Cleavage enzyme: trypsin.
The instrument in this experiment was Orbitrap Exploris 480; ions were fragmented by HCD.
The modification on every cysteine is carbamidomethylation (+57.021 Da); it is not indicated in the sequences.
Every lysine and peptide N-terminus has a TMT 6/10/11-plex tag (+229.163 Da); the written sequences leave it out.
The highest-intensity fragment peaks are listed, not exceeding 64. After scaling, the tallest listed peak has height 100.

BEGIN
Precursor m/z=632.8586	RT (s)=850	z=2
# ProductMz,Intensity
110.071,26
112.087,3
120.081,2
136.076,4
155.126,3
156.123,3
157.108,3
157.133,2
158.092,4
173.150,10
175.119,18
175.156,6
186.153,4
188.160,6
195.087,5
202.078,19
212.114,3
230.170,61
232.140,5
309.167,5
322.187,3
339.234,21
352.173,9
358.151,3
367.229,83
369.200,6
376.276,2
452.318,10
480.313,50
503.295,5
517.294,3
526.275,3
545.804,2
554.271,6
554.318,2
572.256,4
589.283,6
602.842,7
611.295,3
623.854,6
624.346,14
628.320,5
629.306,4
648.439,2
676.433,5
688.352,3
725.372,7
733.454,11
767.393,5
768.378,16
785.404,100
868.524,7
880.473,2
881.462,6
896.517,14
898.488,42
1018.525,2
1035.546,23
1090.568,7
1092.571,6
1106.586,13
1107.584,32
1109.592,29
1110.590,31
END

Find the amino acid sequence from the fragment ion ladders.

Charge 2+ and m/z 632.8586 put the neutral mass of the precursor at 1263.703 Da.

y series | from C-terminus | start H2O + H+ (19.018):
y1 175.119: +156.101 = R
y2 232.140: +57.021 = G
y3 369.200: +137.060 = H
y5 589.283: +220.083 = perhaps G + Y (order unknown)
y6 688.352: +99.069 = V
y7 785.404: +97.052 = P
y8 898.488: +113.084 = L/I
Delta (MH+ - last y): 366.22 = H with the terminal +229.16

b ions: N-terminus first, starting mass one proton (1.007):
b1 367.229: +366.222 = H with the terminal +229.16
b2 480.313: +113.084 = L/I
b4 676.433: +196.120 = perhaps P + V (order unknown)
b5 733.454: +57.021 = G
b6 896.517: +163.063 = Y
From the final b ion to the full peptide (MH+, water subtracted): 350.18 = a gap that this step does not resolve

The peptide that matches is HLPVGYHGR, with a calculated mass of 1263.704 Da. The ladders do not distinguish L from I.

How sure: 99%
Explained peaks:
| m/z | ion |
|---|---|
| 785.40 | y7 |
| 367.23 | b1 |
| 230.17 | whole tag |
| 480.31 | b2 |
| 898.49 | y8 |
| 110.07 | immonium H |
| 339.23 | a1 |
| 175.12 | y1 |
| 768.38 | y7-NH3 |
| 624.35 | p-NH3²⁺ |
| 896.52 | b6 |
| 733.45 | b5 |
| 452.32 | a2 |
| 352.17 | y3-NH3 |
| 868.52 | a6 |
| 881.46 | y8-NH3 |
| 589.28 | y5 |
| 554.27 | internal-PVGYH |
| 623.85 | p-H2O²⁺ |
| 369.20 | y3 |
| 232.14 | y2 |
| 676.43 | b4 |
| 195.09 | internal-HG |
| 572.26 | y5-NH3 |
| 158.09 | y1-NH3 |
| 136.08 | immonium Y |
| 611.30 | internal-PVGYHG |
| 517.29 | b7²⁺ |
| 688.35 | y6 |
| 358.15 | internal-GYH |
| 112.09 | immonium R-NH3 |
| 157.11 | y1-H2O |
| 545.80 | b8²⁺ |
| 648.44 | a4 |